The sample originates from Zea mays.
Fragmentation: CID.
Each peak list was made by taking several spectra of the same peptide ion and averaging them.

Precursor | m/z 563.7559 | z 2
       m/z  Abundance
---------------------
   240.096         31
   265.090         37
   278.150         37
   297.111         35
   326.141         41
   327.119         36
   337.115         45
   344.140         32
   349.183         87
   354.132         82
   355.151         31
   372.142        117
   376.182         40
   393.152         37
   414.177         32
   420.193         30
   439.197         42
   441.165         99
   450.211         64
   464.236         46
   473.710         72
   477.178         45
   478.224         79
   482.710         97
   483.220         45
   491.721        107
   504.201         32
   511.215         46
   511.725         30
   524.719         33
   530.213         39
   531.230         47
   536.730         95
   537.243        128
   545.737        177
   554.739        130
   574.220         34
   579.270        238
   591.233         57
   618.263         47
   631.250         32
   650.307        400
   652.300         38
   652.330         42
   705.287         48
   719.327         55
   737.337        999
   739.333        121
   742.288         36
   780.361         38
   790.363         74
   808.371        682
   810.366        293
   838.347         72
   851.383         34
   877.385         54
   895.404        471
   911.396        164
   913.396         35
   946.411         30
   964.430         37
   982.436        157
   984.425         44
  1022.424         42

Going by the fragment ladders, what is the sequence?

The neutral mass of the precursor (m/z 563.7559, 2+) is 1125.497 Da.

y ions, from the C-terminus, starting at water plus a proton (19.018):
y2 278.150: +259.132 = a gap, perhaps K + M
y3 349.183: +71.033 = A
y4 478.224: +129.041 = E
y5 579.270: +101.046 = T
y6 650.307: +71.037 = A
y7 737.337: +87.030 = S
y8 808.371: +71.034 = A
y9 895.404: +87.033 = S
y10 982.436: +87.032 = S
Difference between MH+ and the last y ion: 144.07 = a gap, perhaps G + S

Combined: (144.07 Da)SSASATEA(259.132 Da). These steps give only the mass of each gap.

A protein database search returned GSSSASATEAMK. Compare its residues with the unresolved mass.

- GS: calculated 144.053, observed 144.07
- MK: calculated 259.135, observed 259.132
Total: 1125.497 Da calculated, 1125.497 Da from the precursor.

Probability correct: 0.99
Assigned peaks: y2 = 278.150, y3 = 349.183, b5-H2O = 372.142, y9-H2O^2 = 439.197, y4 = 478.224, y10^2 = 491.721, b7-H2O = 530.213, prec-H2O^2 = 554.739, y5 = 579.270, y6 = 650.307, y7-H2O = 719.327, y7 = 737.337, y8-H2O = 790.363, y8 = 808.371, y9-H2O = 877.385, y9 = 895.404, y10-H2O = 964.430, y10 = 982.436